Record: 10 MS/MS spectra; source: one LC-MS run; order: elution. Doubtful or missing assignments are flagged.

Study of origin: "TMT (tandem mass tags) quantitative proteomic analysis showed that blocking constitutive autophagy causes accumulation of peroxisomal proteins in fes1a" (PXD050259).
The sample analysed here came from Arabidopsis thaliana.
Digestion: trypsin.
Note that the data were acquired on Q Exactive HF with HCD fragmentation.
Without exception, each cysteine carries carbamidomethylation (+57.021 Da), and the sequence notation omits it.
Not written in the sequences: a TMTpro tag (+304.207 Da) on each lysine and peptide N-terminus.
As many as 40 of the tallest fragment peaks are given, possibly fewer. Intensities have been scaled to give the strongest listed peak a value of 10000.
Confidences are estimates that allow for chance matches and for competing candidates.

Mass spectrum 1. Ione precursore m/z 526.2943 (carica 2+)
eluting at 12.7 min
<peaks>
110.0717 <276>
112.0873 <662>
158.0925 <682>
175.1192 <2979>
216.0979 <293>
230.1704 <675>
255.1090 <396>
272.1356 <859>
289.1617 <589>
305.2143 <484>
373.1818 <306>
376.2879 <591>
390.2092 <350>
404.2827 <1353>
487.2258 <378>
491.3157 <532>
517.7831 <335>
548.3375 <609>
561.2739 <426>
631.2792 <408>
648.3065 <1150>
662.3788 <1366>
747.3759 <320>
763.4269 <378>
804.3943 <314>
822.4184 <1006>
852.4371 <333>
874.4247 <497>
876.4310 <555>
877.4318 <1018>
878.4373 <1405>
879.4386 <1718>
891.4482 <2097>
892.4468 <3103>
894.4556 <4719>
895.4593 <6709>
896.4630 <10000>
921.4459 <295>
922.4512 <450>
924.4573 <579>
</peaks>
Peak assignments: y1 +R at 175.1192; y2 +N at 289.1617; y3 +T at 390.2092; y5 +GN at 561.2739; y6 +S at 648.3065; b1 +V at 404.2827; b2 +S at 491.3157; b3 +G at 548.3375; b4 +N at 662.3788; b5 +T at 763.4269; y1-NH3 at 158.0925; y2-NH3 at 272.1356; y3-NH3 at 373.1818; y4-NH3 at 487.2258; y6-NH3 at 631.2792; a1 at 376.2879; parent-NH3^2+ at 517.7831; immonium R-NH3 at 112.0873; whole tag at 305.2143
Suggested sequence: VSGNTNR
Estimated confidence: 99%

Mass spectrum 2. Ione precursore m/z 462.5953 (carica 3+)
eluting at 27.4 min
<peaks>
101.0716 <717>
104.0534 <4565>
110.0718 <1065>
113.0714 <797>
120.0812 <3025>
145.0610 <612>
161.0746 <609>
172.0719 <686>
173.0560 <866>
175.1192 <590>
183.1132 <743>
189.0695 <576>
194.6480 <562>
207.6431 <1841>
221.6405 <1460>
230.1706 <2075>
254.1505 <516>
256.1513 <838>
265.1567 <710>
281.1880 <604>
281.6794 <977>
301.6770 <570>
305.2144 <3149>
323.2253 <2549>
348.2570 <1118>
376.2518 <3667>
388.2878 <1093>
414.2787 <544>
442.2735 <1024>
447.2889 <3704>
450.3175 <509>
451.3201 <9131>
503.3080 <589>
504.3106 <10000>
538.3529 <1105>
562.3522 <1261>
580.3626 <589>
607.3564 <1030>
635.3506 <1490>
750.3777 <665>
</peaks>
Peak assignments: y1 +K at 451.3201; b1 +A at 376.2518; b2 +A at 447.2889; b3 +G at 504.3106; b4 +M at 635.3506; b5 +D at 750.3777; y2-NH3 at 562.3522; y2-NH3^2+ at 281.6794; a1 at 348.2570; a4 at 607.3564; DG-CO internal at 145.0610; GM-CO internal at 161.0746; DG internal at 173.0560; GM internal at 189.0695; immonium Q at 101.0716; immonium M at 104.0534; whole tag at 305.2144
Suggested sequence: AAGMDGQK
Estimated confidence: 99%

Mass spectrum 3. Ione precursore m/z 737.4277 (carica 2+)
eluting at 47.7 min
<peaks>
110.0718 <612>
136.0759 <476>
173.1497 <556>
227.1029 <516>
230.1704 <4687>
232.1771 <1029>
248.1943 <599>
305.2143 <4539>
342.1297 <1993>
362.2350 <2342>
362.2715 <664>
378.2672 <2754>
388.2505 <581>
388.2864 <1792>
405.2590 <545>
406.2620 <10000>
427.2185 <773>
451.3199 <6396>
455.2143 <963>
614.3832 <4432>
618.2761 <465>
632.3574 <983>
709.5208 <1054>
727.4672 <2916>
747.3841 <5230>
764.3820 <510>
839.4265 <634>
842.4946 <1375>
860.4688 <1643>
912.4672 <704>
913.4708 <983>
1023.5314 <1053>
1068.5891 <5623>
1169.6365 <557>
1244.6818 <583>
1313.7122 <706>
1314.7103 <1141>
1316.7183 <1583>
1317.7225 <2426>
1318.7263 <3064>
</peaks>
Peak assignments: y1 +K at 451.3199; y2 +Y at 614.3832; y3 +I at 727.4672; y4 +D at 842.4946; y6 +PE at 1068.5891; b1 +T at 406.2620; b3 +PE at 632.3574; b4 +D at 747.3841; b5 +I at 860.4688; b6 +Y at 1023.5314; a1 at 378.2672; PE internal at 227.1029; PED internal at 342.1297; PEDI internal at 455.2143; PEDIY internal at 618.2761; immonium Y at 136.0759; whole tag at 305.2143
Suggested sequence: TPEDIYK
Estimated confidence: 99%

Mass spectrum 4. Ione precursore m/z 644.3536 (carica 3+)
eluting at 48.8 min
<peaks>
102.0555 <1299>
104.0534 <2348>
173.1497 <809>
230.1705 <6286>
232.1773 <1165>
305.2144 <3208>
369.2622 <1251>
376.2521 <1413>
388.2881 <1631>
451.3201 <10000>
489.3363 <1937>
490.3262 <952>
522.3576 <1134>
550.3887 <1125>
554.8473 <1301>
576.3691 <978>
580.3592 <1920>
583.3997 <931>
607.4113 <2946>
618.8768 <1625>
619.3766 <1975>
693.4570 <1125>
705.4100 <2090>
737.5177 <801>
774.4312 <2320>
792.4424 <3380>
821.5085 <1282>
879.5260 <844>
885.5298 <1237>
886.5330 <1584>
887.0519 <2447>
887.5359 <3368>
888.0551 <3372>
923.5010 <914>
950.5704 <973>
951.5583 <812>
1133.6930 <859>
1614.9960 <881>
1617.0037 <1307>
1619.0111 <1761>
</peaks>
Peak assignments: y1 +K at 451.3201; y2 +V at 550.3887; y3 +G at 607.4113; y7 at 879.5260; b1 +A at 376.2521; b2 +I at 489.3363; b3 +S at 576.3691; b4 +E at 705.4100; b5 +S at 792.4424; b5-H2O at 774.4312; immonium E at 102.0555; immonium M at 104.0534; whole tag at 305.2144
Suggested sequence: AISESMEGSGAGVK
Estimated confidence: 99%

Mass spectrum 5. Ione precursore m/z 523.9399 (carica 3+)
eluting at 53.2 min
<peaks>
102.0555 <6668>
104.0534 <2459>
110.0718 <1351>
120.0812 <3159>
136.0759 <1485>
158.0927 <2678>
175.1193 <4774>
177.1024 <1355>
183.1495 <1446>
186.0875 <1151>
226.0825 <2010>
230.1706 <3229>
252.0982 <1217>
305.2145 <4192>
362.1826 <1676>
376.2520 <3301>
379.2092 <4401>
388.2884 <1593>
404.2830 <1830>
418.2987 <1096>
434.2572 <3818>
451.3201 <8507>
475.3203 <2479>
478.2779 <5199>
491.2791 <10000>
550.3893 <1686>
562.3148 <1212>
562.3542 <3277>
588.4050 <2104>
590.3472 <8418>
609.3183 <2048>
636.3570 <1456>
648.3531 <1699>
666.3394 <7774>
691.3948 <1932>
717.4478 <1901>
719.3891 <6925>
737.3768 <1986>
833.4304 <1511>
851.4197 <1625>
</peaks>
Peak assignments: y1 +R at 175.1193; y3 +GF at 379.2092; y4 +V at 478.2779; y5 +M at 609.3183; y6 +G at 666.3394; y7 +A at 737.3768; y8 +N at 851.4197; b1 +E at 434.2572; b2 +G at 491.2791; b3 +V at 590.3472; b4 +E at 719.3891; b5 +N at 833.4304; y1-NH3 at 158.0927; y3-NH3 at 362.1826; a3 at 562.3542; a4 at 691.3948; NA internal at 186.0875; immonium E at 102.0555; immonium M at 104.0534; immonium F at 120.0812; whole tag at 305.2145
Suggested sequence: EGVENAGMVGFR
Estimated confidence: 99%

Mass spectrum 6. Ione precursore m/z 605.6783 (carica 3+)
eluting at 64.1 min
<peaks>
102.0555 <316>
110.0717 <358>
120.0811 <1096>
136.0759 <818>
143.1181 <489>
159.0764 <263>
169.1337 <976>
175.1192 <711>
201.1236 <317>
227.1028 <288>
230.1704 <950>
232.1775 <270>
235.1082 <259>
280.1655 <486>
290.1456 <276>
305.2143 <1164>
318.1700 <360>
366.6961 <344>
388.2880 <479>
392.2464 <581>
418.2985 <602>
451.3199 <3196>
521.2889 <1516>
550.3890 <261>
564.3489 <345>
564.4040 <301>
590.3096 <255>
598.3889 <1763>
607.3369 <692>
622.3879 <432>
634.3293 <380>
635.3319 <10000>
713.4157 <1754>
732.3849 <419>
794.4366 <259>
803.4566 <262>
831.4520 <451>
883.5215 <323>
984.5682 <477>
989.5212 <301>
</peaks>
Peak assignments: y1 +K at 451.3199; y2 +F at 598.3889; y3 +D at 713.4157; y5 +GI at 883.5215; y6 +T at 984.5682; b1 +S at 392.2464; b2 +E at 521.2889; b3 +N at 635.3319; b4 +P at 732.3849; b5 +V at 831.4520; b7 +TG at 989.5212; a3 at 607.3369; a5 at 803.4566; TG internal at 159.0764; VT internal at 201.1236; immonium E at 102.0555; immonium F at 120.0811; whole tag at 305.2143
Suggested sequence: SENPVTGIDFK
Estimated confidence: 99%

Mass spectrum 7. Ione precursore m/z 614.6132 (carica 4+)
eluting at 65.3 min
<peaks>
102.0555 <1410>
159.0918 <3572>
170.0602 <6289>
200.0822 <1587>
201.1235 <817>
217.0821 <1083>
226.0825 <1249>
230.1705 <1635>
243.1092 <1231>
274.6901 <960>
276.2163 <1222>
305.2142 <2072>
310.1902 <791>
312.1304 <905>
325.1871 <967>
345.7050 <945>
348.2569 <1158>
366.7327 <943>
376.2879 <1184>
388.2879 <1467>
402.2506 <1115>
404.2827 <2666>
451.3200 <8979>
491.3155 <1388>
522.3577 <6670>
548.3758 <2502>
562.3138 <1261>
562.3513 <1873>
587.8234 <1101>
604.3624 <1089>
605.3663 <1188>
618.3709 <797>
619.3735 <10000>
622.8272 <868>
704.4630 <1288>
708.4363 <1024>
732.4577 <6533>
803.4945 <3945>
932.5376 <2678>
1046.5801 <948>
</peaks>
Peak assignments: y1 +K at 451.3200; y2 +P at 548.3758; y2^2+ at 274.6901; b2 +EQ at 562.3138; immonium E at 102.0555; whole tag at 305.2142
Suggested sequence: EQIDSLKEEINPK
Estimated confidence: 60%
Close rivals: VSQPNATNVLDKEK, probability 15%; another sequence or form, probability 25%

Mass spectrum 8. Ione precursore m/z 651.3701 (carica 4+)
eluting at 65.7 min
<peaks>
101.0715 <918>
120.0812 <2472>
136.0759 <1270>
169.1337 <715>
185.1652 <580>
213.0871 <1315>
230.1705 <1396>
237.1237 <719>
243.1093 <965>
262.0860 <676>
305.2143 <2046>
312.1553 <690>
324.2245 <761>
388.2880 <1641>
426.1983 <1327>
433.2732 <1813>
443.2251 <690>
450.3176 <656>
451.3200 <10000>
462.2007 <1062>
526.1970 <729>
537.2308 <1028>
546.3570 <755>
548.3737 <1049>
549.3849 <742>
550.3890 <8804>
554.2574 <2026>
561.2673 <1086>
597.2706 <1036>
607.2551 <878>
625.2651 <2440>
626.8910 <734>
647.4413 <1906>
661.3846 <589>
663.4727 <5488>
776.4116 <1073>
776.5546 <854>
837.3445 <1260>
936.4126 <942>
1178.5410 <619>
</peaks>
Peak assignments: y1 +K at 451.3200; y2 +V at 550.3890; y3 +P at 647.4413; y3^2+ at 324.2245; b1 +Q at 433.2732; b2 +I at 546.3570; b3 +D at 661.3846; b4 +D at 776.4116; immonium Q at 101.0715; immonium F at 120.0812; whole tag at 305.2143
Suggested sequence: QIDDEDGFKLDAPVK
Estimated confidence: 99%

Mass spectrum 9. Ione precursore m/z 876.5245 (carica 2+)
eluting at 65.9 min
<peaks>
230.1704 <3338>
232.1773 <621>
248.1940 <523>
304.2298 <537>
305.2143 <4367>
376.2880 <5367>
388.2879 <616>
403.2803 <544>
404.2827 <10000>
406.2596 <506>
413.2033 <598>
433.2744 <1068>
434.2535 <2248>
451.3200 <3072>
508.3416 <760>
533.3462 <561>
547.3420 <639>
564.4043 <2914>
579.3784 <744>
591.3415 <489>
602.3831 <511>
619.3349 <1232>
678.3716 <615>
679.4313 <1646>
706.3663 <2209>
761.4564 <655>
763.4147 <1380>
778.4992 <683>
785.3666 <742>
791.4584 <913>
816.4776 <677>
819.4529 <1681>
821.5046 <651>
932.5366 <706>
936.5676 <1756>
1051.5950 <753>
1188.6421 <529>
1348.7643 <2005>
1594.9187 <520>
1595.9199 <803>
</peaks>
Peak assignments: y1 +K at 451.3200; y2 +L at 564.4043; y3 +D at 679.4313; y4 +V at 778.4992; y6 +GT at 936.5676; y7 +D at 1051.5950; y10 +PTV at 1348.7643; b1 +V at 404.2827; b3 +PT at 602.3831; b5 +VD at 816.4776; b9 at 1188.6421; a1 at 376.2880; PTVD internal at 413.2033; whole tag at 305.2143
Suggested sequence: VPTVDGTVDLK
Estimated confidence: 99%

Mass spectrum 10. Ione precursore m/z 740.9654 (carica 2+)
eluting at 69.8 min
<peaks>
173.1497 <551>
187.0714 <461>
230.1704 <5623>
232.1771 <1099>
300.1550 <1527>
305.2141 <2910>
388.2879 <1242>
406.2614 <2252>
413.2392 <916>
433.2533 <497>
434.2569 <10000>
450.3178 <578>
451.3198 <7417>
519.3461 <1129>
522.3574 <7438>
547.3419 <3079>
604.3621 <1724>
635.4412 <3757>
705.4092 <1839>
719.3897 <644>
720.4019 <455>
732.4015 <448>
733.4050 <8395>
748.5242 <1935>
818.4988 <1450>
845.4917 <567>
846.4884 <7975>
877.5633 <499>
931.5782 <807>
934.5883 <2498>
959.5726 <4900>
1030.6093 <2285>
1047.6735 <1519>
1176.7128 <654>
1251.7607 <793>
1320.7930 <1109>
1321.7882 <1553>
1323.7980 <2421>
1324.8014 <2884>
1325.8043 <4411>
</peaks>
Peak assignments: y1 +K at 451.3198; y2 +A at 522.3574; y3 +I at 635.4412; y4 +L at 748.5242; y5 +E at 877.5633; y6 +G at 934.5883; y7 +I at 1047.6735; b1 +E at 434.2569; b2 +I at 547.3419; b3 +G at 604.3621; b4 +E at 733.4050; b5 +L at 846.4884; b6 +I at 959.5726; b7 +A at 1030.6093; a1 at 406.2614; a2 at 519.3461; a4 at 705.4092; a5 at 818.4988; a6 at 931.5782; GE internal at 187.0714; IGE internal at 300.1550; IGEL internal at 413.2392; whole tag at 305.2141
Suggested sequence: EIGELIAK
Estimated confidence: 99%